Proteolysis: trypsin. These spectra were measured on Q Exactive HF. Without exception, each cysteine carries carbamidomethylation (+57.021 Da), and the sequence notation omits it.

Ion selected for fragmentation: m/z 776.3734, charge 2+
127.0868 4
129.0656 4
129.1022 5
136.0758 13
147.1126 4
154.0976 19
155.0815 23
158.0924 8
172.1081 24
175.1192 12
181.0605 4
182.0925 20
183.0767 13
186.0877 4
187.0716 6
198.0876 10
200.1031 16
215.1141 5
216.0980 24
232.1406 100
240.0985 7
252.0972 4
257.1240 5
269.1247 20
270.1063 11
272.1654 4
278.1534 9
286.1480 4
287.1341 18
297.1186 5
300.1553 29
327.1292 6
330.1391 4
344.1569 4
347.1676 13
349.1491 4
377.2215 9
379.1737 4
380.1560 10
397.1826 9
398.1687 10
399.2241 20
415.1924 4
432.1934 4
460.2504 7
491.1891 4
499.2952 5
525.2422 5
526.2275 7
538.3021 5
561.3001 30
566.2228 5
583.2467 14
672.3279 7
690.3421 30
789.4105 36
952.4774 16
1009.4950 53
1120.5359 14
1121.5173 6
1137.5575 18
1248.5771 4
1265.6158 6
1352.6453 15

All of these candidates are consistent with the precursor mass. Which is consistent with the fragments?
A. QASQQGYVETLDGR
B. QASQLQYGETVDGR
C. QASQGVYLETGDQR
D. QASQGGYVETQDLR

Answer: A

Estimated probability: 99%
Matched peaks: 175.1192 = y1 +R, 232.1406 = y2 +G, 347.1676 = y3 +D, 460.2504 = y4 +L, 561.3001 = y5 +T, 690.3421 = y6 +E, 789.4105 = y7 +V, 952.4774 = y8 +Y, 1009.4950 = y9 +G, 1137.5575 = y10 +Q, 1265.6158 = y11 +Q, 1352.6453 = y12 +S, 200.1031 = b2 +QA, 287.1341 = b3 +S, 415.1924 = b4 +Q, 158.0924 = y1-NH3, 215.1141 = y2-NH3, 330.1391 = y3-NH3, 672.3279 = y6-H2O, 1120.5359 = y10-NH3, 1248.5771 = y11-NH3, 182.0925 = b2-H2O, 183.0767 = b2-NH3, 269.1247 = b3-H2O, 270.1063 = b3-NH3, 397.1826 = b4-H2O, 398.1687 = b4-NH3, 525.2422 = b5-H2O, 526.2275 = b5-NH3, 583.2467 = b6-NH3, 172.1081 = a2, 186.0877 = int(QG), 198.0876 = int(SQ-H2O), 216.0980 = int(SQ), 257.1240 = int(QQ), 344.1569 = int(SQQ), 349.1491 = int(QGY), 136.0758 = Y immonium